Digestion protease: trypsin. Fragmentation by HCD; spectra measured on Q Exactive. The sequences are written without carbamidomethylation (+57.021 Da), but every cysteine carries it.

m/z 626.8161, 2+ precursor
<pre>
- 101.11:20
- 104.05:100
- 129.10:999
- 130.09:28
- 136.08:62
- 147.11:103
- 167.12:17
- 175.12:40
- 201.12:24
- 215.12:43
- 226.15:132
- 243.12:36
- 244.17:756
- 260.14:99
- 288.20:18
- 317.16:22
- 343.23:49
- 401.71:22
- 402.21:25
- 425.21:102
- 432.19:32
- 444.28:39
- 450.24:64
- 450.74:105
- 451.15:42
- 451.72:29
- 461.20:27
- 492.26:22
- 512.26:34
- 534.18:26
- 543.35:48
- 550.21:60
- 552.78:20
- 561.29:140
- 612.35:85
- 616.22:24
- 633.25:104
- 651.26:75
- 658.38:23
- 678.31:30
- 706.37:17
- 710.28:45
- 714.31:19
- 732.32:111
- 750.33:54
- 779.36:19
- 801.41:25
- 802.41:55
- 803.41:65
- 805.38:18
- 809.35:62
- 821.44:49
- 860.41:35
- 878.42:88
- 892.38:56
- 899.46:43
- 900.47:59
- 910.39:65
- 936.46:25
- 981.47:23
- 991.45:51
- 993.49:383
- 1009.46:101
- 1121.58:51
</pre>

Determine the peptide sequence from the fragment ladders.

The neutral mass is 1251.618 Da for the 2+ precursor at m/z 626.8161.

y ions in order from the C-terminus, measured from water plus a proton (19.018):
y1 147.11: +128.09 = K
y2 244.17: +97.06 = P
y3 343.23: +99.06 = V
y4 444.28: +101.05 = T
y5 543.35: +99.07 = V
y6 658.38: +115.03 = D
y7 821.44: +163.06 = Y
y8 936.46: +115.02 = D
y9 993.49: +57.03 = G
y10 1121.58: +128.09 = K
Whole peptide (MH+) minus the last y ion: 131.04 = M

From the N-terminus, the b series, with one proton (1.007) as its origin:
b2 260.14: +259.13 = a gap that may be K + M (this step gives no order)
b3 317.16: +57.02 = G
b4 432.19: +115.03 = D
b6 710.28: +278.09 = a gap that may be D + Y, or F + M, or M + M(+15.99) (this step gives no order)
b7 809.35: +99.07 = V
b8 910.39: +101.04 = T
b9 1009.46: +99.07 = V
From the final b ion to the full peptide (MH+, water subtracted): 225.15 = a gap that may be K + P (this step gives no order)

The spectrum is assigned to MKGDYDVTVPK, calculated mass 1251.617 Da.

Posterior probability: 0.99
Peak assignments: 101.11 [K immonium] | 104.05 [M immonium] | 129.10 [y_1-H2O] | 130.09 [y_1-NH3] | 136.08 [Y immonium] | 147.11 [y_1] | 201.12 [internal VT] | 226.15 [y_2-H2O] | 243.12 [b_2-NH3] | 244.17 [y_2] | 260.14 [b_2] | 317.16 [b_3] | 343.23 [y_3] | 432.19 [b_4] | 444.28 [y_4] | 451.15 [internal GDYD] | 543.35 [y_5] | 552.78 [y_10-NH3++] | 561.29 [y_10++] | 658.38 [y_6] | 710.28 [b_6] | 809.35 [b_7] | 821.44 [y_7] | 892.38 [b_8-H2O] | 910.39 [b_8] | 936.46 [y_8] | 981.47 [a_9] | 991.45 [b_9-H2O] | 993.49 [y_9] | 1009.46 [b_9] | 1121.58 [y_10]